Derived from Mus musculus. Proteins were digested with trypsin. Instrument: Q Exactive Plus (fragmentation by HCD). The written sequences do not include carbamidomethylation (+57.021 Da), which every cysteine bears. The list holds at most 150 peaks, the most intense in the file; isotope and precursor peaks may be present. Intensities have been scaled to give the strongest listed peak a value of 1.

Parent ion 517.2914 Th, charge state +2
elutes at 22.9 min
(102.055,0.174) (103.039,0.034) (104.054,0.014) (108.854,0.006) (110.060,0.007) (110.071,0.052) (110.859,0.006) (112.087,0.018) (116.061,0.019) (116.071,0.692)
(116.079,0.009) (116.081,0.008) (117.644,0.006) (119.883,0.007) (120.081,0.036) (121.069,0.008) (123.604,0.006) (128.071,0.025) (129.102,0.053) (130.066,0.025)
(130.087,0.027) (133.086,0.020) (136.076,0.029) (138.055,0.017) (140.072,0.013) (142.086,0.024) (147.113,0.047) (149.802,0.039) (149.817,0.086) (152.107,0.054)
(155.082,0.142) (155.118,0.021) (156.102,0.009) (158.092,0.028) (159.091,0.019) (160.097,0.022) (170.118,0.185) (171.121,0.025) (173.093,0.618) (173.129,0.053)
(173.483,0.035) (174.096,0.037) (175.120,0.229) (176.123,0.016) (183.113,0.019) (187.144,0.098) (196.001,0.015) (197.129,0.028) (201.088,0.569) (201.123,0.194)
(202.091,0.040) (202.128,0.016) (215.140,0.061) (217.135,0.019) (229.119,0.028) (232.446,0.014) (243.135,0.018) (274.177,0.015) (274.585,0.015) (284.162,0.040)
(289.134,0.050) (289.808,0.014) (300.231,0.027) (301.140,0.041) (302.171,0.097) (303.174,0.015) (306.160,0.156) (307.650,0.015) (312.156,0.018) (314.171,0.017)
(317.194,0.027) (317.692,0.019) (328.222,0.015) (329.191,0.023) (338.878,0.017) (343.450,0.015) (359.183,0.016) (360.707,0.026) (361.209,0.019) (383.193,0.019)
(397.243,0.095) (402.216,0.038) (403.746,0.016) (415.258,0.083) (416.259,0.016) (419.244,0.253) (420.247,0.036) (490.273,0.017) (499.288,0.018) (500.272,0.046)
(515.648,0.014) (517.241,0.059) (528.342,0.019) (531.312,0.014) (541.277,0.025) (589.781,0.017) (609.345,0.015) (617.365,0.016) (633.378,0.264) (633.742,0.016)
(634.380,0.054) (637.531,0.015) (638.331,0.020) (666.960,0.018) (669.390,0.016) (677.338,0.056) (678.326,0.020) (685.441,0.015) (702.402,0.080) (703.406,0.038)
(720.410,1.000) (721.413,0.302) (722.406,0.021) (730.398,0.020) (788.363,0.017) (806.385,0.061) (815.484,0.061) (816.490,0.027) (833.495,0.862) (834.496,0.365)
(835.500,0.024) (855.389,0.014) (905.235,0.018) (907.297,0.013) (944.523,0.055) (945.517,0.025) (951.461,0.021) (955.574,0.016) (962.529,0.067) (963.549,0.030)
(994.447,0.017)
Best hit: AELSK[hydroxyisobutyryl]IMR
Estimated confidence: strong, 90%
PTMs: hydroxyisobutyrylation on K5
Monoisotopic mass: 1032.5638 Da
Error: +4.3 ppm
Explained intensity: 69%
Backbone bonds with an ion: 7 of 7
Taxon: Mus musculus
Neutral mass: 1032.568 Da
Peak assignments: imm. E (102.055), imm. M (104.054), imm. R-NH3 (112.087), y1-NH3 (158.092), a2 (173.093), internal-LS-CO (173.129), a2 13C (174.096), y1 (175.120), y1 13C (176.123), internal-LS-H2O (183.113), b2 (201.088), internal-LS (201.123), b2 13C (202.091), internal-LS 13C (202.128), internal-EL-CO (215.140), internal-EL (243.135), internal-SK[hydroxyisobutyryl]-CO (274.177), internal-SK[hydroxyisobutyryl]-H2O (284.162), y2-NH3 (289.134), internal-K[hydroxyisobutyryl]I-CO (300.231), internal-SK[hydroxyisobutyryl] (302.171), internal-SK[hydroxyisobutyryl] 13C (303.174), y2 (306.160), b3 (314.171), y4++ (317.194), y4++ 13C (317.692), internal-K[hydroxyisobutyryl]I (328.222), y5++ (360.707), y5++ 13C (361.209), b4-H2O (383.193), internal-LSK[hydroxyisobutyryl]-H2O (397.243), y3-NH3 (402.216), internal-LSK[hydroxyisobutyryl] (415.258), internal-LSK[hydroxyisobutyryl] 13C (416.259), y3 (419.244), y3 13C (420.247), internal-LSK[hydroxyisobutyryl]I (528.342), y4 (633.378), y4 13C (634.380), y5-H2O (702.402), y5-H2O 13C (703.406), y5 (720.410), y5 13C (721.413), y6-H2O (815.484), y6-H2O 13C (816.490), y6 (833.495), y6 13C (834.496), y6 13C2 (835.500), y7-H2O (944.523), y7 (962.529)